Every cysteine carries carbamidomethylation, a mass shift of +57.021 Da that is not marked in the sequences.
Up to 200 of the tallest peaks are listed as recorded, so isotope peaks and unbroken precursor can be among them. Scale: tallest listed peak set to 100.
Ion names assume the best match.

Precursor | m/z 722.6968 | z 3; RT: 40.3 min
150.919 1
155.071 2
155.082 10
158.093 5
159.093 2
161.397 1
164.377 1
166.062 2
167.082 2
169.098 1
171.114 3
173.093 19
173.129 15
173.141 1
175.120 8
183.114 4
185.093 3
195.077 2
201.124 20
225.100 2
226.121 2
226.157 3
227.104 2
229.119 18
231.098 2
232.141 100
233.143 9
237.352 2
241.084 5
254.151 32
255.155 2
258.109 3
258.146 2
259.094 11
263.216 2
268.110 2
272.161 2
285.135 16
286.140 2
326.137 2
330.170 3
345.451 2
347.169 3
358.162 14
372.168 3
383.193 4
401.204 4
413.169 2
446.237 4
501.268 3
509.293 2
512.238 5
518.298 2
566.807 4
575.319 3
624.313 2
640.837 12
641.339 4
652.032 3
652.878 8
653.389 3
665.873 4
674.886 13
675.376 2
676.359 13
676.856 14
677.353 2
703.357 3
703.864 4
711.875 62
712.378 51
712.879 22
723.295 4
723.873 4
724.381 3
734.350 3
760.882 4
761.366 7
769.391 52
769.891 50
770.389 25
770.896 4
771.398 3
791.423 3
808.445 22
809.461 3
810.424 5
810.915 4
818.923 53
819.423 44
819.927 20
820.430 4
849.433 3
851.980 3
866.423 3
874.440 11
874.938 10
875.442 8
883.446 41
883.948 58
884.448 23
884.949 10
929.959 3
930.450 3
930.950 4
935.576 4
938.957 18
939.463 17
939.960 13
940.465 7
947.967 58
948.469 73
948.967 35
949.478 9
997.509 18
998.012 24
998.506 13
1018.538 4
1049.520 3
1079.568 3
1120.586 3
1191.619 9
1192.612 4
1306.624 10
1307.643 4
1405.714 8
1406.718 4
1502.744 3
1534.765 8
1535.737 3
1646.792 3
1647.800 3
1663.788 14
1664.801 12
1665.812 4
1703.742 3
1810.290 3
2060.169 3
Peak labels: 175.120 -> y1 | 232.141 -> y2 | 347.169 -> y3 | 446.237 -> y4 | 808.445 -> y7 | 518.298 -> y9++ | 575.319 -> y10++ | 640.837 -> y11++ | 676.359 -> y12++ | 711.875 -> y13++ | 769.391 -> y14++ | 818.923 -> y15++ | 883.446 -> y16++ | 947.967 -> y17++ | 997.509 -> y18++ | 173.093 -> b2 | 272.161 -> b3 | 401.204 -> b4 | 158.093 -> y1-NH3 | 791.423 -> y7-NH3 | 509.293 -> y9-H2O++ | 566.807 -> y10-NH3++ | 1405.714 -> y13-NH3 | 703.357 -> y13-NH3++ | 760.882 -> y14-NH3++ | 874.440 -> y16-H2O++ | 938.957 -> y17-H2O++ | 155.082 -> b2-H2O | 254.151 -> b3-H2O | 383.193 -> b4-H2O | 512.238 -> b5-H2O | 173.129 -> TV-CO internal | 183.114 -> TV-H2O internal | 201.124 -> TV internal | 229.119 -> VE internal | 231.098 -> EE-CO internal | 241.084 -> EE-H2O internal | 258.109 -> DAA internal | 259.094 -> EE internal | 286.140 -> VDA internal | 330.170 -> TVE internal | 358.162 -> VEE internal | 233.143 -> y2 isotope | 255.155 -> b3-H2O isotope | 641.339 -> y11++ isotope | 676.856 -> y12++ isotope | 677.353 -> y12++ 2nd isotope | 703.864 -> y13-NH3++ isotope | 712.378 -> y13++ isotope | 712.879 -> y13++ 2nd isotope | 769.891 -> y14++ isotope | 770.389 -> y14++ 2nd isotope | 770.896 -> y14++ 3rd isotope | 819.423 -> y15++ isotope | 819.927 -> y15++ 2nd isotope | 820.430 -> y15++ 3rd isotope | 874.938 -> y16-H2O++ isotope | 875.442 -> y16-H2O++ 2nd isotope | 883.948 -> y16++ isotope | 884.448 -> y16++ 2nd isotope | 884.949 -> y16++ 3rd isotope | 939.463 -> y17-H2O++ isotope | 939.960 -> y17-H2O++ 2nd isotope | 940.465 -> y17-H2O++ 3rd isotope | 948.469 -> y17++ isotope | 948.967 -> y17++ 2nd isotope | 998.012 -> y18++ isotope | 998.506 -> y18++ 2nd isotope | 1406.718 -> y13-NH3 isotope
Assignment: ATVEEVDAAMNARPHKVDGR (prob. 0.99)
Modified residues: none; Explained intensity: 82%; Neutral mass: 2165.069 Da; Order not fixed by the main ion series: A1-T2, A12-R13, P14-K16

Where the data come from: Origin (species): Homo sapiens. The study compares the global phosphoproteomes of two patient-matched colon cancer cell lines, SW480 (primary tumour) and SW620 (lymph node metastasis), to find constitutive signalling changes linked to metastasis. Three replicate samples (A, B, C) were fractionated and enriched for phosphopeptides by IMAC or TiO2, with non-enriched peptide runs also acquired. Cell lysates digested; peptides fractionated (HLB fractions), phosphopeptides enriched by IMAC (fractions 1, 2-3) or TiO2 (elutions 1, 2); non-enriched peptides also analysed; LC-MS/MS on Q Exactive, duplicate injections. These are HCD spectra.